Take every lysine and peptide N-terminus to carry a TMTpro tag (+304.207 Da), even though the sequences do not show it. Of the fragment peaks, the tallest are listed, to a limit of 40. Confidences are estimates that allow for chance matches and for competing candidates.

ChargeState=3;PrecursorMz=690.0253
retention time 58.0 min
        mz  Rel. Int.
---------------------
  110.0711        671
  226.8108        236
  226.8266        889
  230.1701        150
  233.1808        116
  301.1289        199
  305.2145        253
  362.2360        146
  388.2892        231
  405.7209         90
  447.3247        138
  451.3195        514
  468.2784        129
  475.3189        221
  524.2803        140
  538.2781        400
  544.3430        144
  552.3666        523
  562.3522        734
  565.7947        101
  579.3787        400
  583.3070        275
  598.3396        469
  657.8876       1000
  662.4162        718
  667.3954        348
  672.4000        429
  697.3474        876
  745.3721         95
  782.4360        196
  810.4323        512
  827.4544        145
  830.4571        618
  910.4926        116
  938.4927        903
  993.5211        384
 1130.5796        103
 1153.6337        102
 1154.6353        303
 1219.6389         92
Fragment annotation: 451.3195 y1 | 552.3666 y2 | 667.3954 y3 | 830.4571 y4 | 993.5211 y5 | 1130.5796 y6 | 565.7947 y6 2+ | 468.2784 b1 | 583.3070 b2 | 697.3474 b3 | 810.4323 b4 | 938.4927 b5 | 538.2781 b6 2+ | 782.4360 a4 | 910.4926 a5 | 301.1289 internal HY | 110.0711 H immonium | 305.2145 intact tag
First choice: YDNLQHYYDTK
Confidence: 99%
Precursor error: -0.9 ppm | Share of listed intensity explained: 50% | Cleavages seen: 10 of 10 | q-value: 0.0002 | Organism: Bdellovibrio bacteriovorus | Order not fixed by the main ion series: none

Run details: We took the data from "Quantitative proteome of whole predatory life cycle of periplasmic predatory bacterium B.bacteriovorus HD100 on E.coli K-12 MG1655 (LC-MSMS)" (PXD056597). Species sampled: Bdellovibrio bacteriovorus HD100. Sample conditions: strain: HD100 and K-12 MG1655; material: cell pellet; genotype: wild type; medium: Ca/HEPES buffer. The protease here was trypsin. The spectra were recorded on Orbitrap Fusion Lumos.